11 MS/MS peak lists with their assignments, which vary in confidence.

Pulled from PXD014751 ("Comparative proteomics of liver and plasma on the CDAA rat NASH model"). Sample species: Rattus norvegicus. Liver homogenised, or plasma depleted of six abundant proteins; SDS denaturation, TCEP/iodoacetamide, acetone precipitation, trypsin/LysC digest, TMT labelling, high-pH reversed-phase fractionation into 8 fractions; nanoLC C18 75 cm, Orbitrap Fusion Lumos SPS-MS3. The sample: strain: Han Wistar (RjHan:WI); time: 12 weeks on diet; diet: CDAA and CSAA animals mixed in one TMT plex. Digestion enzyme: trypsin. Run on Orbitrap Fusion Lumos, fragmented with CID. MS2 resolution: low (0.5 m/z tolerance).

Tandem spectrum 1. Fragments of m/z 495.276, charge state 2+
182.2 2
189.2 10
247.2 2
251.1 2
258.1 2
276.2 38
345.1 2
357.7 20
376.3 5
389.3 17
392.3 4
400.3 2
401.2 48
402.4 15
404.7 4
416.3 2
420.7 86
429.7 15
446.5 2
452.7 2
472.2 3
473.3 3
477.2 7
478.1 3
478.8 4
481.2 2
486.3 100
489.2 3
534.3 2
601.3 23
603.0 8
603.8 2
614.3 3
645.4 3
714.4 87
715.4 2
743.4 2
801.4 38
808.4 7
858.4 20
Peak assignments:
m/z 486.3: precursor-H2O²⁺
m/z 714.4: b5
m/z 276.2: y3
m/z 801.4: b6
m/z 601.3: b4
m/z 858.4: b7
m/z 389.3: y4
m/z 189.2: y2
m/z 645.4: y7
m/z 473.3: b3
m/z 258.1: y3-H2O
m/z 715.4: b5 13C
m/z 416.3: b2
Peptide: (tmt)-DAGQISGL (confidence 99%)
Modifications: a TMT 6/10/11-plex tag on the N-terminus | Share of listed intensity explained: 57% | Protein match: Stress-70 protein, mitochondrial (Hspa9, P48721) | Residues: 207-214

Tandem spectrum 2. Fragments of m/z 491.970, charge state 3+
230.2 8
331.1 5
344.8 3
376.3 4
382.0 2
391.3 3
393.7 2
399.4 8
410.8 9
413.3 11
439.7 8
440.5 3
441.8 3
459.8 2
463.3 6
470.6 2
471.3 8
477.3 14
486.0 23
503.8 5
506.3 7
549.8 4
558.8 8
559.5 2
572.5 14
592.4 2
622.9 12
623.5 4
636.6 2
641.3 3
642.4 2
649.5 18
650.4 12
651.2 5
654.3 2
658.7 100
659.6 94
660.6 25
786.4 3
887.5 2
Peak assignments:
m/z 486.0: precursor-H2O³⁺
m/z 649.5: y4
m/z 413.3: b3²⁺
m/z 506.3: b5²⁺
m/z 463.3: y2
m/z 549.8: b6²⁺
m/z 376.3: y1
m/z 344.8: b2²⁺
m/z 441.8: b4²⁺
m/z 786.4: y5
m/z 592.4: y3
m/z 887.5: y6
Peptide: (tmt)-K(tmt)THGESK(tmt) (confidence 99%)
Modifications: a TMT 6/10/11-plex tag on the N-terminus, a TMT 6/10/11-plex tag on K1 and a TMT 6/10/11-plex tag on K7 | Share of listed intensity explained: 19%

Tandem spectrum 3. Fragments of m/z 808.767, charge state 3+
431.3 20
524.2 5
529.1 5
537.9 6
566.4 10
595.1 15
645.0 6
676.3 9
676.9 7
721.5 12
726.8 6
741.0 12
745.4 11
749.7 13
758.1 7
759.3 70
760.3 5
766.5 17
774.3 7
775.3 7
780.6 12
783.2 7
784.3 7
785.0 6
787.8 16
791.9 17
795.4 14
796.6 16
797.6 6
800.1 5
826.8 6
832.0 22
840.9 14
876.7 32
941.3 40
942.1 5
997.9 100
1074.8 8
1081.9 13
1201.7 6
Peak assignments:
m/z 997.9: b17²⁺
m/z 941.3: b16²⁺
m/z 876.7: b15²⁺
m/z 832.0: b14-H2O²⁺
m/z 431.3: y4
m/z 595.1: b10²⁺
m/z 840.9: b14²⁺
m/z 1081.9: b19²⁺
m/z 741.0: b12²⁺
m/z 745.4: b5
m/z 566.4: b9²⁺
m/z 676.3: b11²⁺
m/z 1074.8: b8
Peptide: (tmt)-LFALAESLGGYESLAELPAIM (confidence 60%); alternatively another sequence or form (confidence 40%)

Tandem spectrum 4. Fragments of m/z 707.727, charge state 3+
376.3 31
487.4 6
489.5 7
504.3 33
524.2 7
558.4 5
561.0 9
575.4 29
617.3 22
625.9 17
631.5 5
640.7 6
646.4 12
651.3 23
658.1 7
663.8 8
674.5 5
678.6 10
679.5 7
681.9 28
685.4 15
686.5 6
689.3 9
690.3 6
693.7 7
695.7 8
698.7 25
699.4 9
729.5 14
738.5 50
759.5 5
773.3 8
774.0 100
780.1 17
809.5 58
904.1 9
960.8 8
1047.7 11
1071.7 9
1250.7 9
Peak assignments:
m/z 774.0: b12²⁺
m/z 809.5: b13²⁺
m/z 738.5: b11²⁺
m/z 504.3: y2
m/z 376.3: y1
m/z 575.4: y3
m/z 681.9: b10²⁺
m/z 617.3: b9²⁺
m/z 729.5: b11-H2O²⁺
m/z 646.4: y4
m/z 1047.7: b8
m/z 524.2: b8²⁺
m/z 487.4: y2-NH3
m/z 558.4: y3-NH3
m/z 759.5: y5
Peptide: (tmt)-SFAAAQELWELAAQK(tmt) (confidence 90%)
Modifications: a TMT 6/10/11-plex tag on the N-terminus and a TMT 6/10/11-plex tag on K15 | Share of listed intensity explained: 62% | Protein match: Biliverdin reductase A (Blvra, P46844) | Residues: 102-116

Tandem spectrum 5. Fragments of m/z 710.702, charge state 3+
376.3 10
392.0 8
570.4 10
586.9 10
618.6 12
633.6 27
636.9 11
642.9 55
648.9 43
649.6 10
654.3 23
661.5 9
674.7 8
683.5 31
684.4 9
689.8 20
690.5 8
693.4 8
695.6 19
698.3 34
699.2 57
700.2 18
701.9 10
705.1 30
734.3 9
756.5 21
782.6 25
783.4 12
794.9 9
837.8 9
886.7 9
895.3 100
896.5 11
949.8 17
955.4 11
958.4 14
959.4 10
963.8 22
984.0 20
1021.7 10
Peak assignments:
m/z 895.3: b14²⁺
m/z 699.2: b11²⁺
m/z 642.9: b15³⁺
m/z 683.5: b5
m/z 705.1: precursor-H2O³⁺
m/z 782.6: b6
m/z 963.8: b15²⁺
m/z 756.5: b12²⁺
m/z 958.4: y7
m/z 783.4: b6 13C
m/z 570.4: b4
m/z 586.9: b9²⁺
m/z 959.4: y7 13C
m/z 684.4: b5 13C
m/z 734.3: y5
m/z 837.8: y13²⁺ or b13²⁺
m/z 674.7: y10²⁺
Peptide: (tmt)-VAGLLVLNYSHDYNHW (confidence 99%)
Modifications: a TMT 6/10/11-plex tag on the N-terminus | Share of listed intensity explained: 55% | Protein match: Carbamoyl-phosphate synthase [ammonia], mitochondrial (Cps1, P07756) | Residues: 128-143

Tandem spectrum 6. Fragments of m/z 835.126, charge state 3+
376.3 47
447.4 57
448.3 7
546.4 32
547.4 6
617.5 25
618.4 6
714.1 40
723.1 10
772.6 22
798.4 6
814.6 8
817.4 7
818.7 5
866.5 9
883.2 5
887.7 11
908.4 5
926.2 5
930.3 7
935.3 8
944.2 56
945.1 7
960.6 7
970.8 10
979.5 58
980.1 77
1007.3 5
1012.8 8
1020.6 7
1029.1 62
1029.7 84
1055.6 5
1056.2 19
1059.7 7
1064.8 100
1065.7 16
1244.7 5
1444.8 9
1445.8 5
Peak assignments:
m/z 1064.8: b18²⁺
m/z 1029.1: b17²⁺
m/z 979.5: b16²⁺
m/z 447.4: y2
m/z 944.2: b15²⁺
m/z 376.3: y1
m/z 714.1: b11-H2O²⁺
m/z 546.4: y3
m/z 617.5: y4
m/z 772.6: b12²⁺
m/z 887.7: b14²⁺
m/z 970.8: b16-H2O²⁺
m/z 723.1: b11²⁺
m/z 866.5: b6
m/z 1444.8: b11
m/z 448.3: y2 13C
m/z 1059.7: y8
m/z 960.6: y7
m/z 547.4: y3 13C
m/z 1055.6: b18-H2O²⁺
m/z 1244.7: b9
m/z 1445.8: b11 13C
Peptide: (tmt)-ISTSTFSQYTVVDDIAVAK(tmt) (confidence 99%)
Modifications: a TMT 6/10/11-plex tag on the N-terminus and a TMT 6/10/11-plex tag on K19 | Share of listed intensity explained: 68%

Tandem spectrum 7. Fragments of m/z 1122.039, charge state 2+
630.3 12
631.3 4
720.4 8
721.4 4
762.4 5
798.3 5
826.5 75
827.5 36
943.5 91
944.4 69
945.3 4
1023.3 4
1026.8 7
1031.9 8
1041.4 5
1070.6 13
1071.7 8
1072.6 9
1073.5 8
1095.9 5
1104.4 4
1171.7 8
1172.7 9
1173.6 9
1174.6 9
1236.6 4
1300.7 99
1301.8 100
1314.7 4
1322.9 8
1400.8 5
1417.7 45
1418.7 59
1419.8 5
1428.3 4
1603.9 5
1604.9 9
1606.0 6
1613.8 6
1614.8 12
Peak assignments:
m/z 1301.8: b10 13C
m/z 1300.7: b10
m/z 943.5: y8
m/z 826.5: b6
m/z 944.4: y8 13C
m/z 1417.7: y12
m/z 827.5: b6 13C
m/z 1070.6: b8
m/z 630.3: b4
m/z 1072.6: y9
m/z 1173.6: y10
m/z 1171.7: b9
m/z 1073.5: y9 13C
m/z 1071.7: b8 13C
m/z 1613.8: y14
m/z 631.3: b4 13C
Peptide: (tmt)-DVGEPVPFTEPPESFGFY (confidence 90%)
Modifications: a TMT 6/10/11-plex tag on the N-terminus | Share of listed intensity explained: 75% | Protein match: Leucine-rich PPR motif-containing protein, mitochondrial (Lrpprc, Q5SGE0) | Residues: 1363-1380

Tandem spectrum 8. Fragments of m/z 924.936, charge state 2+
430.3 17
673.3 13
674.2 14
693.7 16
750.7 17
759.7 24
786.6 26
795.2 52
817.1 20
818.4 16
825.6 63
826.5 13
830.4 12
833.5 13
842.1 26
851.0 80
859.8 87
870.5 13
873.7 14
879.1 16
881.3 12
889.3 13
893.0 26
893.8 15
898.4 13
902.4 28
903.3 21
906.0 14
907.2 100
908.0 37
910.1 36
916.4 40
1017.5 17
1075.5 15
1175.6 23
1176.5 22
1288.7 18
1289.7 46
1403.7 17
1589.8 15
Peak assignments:
m/z 916.4: precursor-H2O²⁺
m/z 902.4: b6
m/z 1175.6: b9
m/z 1176.5: y11
m/z 903.3: b6 13C
m/z 1288.7: b10
m/z 1017.5: b7
m/z 430.3: b2
m/z 674.2: y6
m/z 673.3: b4
Peptide: (tmt)-ISDQDNDGTLNDAEL (confidence 90%)
Modifications: a TMT 6/10/11-plex tag on the N-terminus | Share of listed intensity explained: 20% | Protein match: Mitochondrial Rho GTPase (Rhot1, A1L1L6) | Residues: 208-222

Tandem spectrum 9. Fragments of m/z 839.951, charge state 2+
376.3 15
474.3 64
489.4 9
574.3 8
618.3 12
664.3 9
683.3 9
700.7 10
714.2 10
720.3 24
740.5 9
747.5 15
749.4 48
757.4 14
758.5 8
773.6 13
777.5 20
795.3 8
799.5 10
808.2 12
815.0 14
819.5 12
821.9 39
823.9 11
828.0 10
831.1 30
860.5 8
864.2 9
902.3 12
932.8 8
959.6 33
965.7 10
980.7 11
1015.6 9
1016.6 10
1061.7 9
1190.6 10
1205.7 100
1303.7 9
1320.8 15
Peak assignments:
m/z 1205.7: y8
m/z 474.3: b2
m/z 959.6: y6
m/z 831.1: precursor-H2O²⁺
m/z 720.3: b4
m/z 747.5: y4
m/z 1320.8: y9
m/z 376.3: y1
m/z 819.5: b5
m/z 618.3: y3
m/z 1190.6: b8
m/z 489.4: y2
m/z 1061.7: b7
m/z 1303.7: b9
m/z 860.5: y5
Peptide: (tmt)-EN(deam)MDVLEELK(tmt) (confidence 99%)
Modifications: a TMT 6/10/11-plex tag on the N-terminus, deamidation on N2 and a TMT 6/10/11-plex tag on K10 | Share of listed intensity explained: 52% | Protein match: 4-hydroxyphenylpyruvate dioxygenase (Hpd, P32755) | Residues: 312-321

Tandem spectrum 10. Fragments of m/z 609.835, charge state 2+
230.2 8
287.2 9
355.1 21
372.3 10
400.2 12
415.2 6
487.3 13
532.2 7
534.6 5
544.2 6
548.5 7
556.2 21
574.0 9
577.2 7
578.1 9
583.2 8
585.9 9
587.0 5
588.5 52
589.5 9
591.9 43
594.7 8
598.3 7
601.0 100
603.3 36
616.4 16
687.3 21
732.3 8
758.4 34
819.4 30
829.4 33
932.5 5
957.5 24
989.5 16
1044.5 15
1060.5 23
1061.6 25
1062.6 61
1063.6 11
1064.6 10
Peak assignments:
m/z 601.0: precursor-H2O²⁺
m/z 603.3: y6
m/z 758.4: b6
m/z 829.4: b7
m/z 819.4: y8
m/z 957.5: b8
m/z 687.3: b5
m/z 616.4: b4
m/z 1044.5: b9
m/z 487.3: b3
m/z 400.2: b2
m/z 372.3: a2
m/z 287.2: b1
m/z 732.3: y7
m/z 598.3: b4-H2O
m/z 532.2: y5
m/z 932.5: y9
Peptide: (tmt)-GLSEAAAQSR (confidence 99%)
Modifications: a TMT 6/10/11-plex tag on the N-terminus | Share of listed intensity explained: 50% | Protein match: Bifunctional coenzyme A synthase (Coasy, Q5XIA5) | Residues: 504-513

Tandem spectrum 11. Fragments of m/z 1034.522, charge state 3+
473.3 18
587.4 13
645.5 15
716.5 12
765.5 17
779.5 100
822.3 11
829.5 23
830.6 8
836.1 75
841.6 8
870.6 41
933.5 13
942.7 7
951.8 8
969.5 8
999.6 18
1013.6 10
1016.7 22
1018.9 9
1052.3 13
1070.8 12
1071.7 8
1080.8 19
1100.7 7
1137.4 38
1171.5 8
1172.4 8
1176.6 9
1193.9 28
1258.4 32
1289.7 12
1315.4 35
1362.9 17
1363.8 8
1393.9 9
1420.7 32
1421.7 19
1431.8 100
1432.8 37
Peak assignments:
m/z 1431.8: y11
m/z 779.5: b11²⁺
m/z 836.1: b12²⁺
m/z 870.6: b13²⁺
m/z 1137.4: b18²⁺
m/z 1432.8: y11 13C
m/z 1315.4: b21²⁺
m/z 1420.7: b10
m/z 1258.4: b20²⁺
m/z 1193.9: b19²⁺
m/z 829.5: y5
m/z 1016.7: b15²⁺
m/z 1421.7: b10 13C
m/z 1080.8: b17²⁺
m/z 473.3: y2
m/z 999.6: y7
m/z 1362.9: y10
m/z 645.5: b9²⁺
m/z 933.5: b6
m/z 1052.3: b16²⁺
m/z 587.4: y3
m/z 716.5: y4
m/z 1289.7: b9
m/z 1070.8: y8
m/z 1176.6: b8
m/z 841.6: y13²⁺
m/z 1071.7: y8 13C
m/z 951.8: b14²⁺
m/z 830.6: y5 13C
m/z 942.7: y6
Peptide: (tmt)-SPWSMDENLMHIS(-h2o)YEAGILENPK(tmt) (confidence 90%)
Modifications: a TMT 6/10/11-plex tag on the N-terminus, dehydration on S13 and a TMT 6/10/11-plex tag on K23 | Share of listed intensity explained: 89% | Protein match: Argininosuccinate synthase (Ass1, P09034) | Residues: 177-199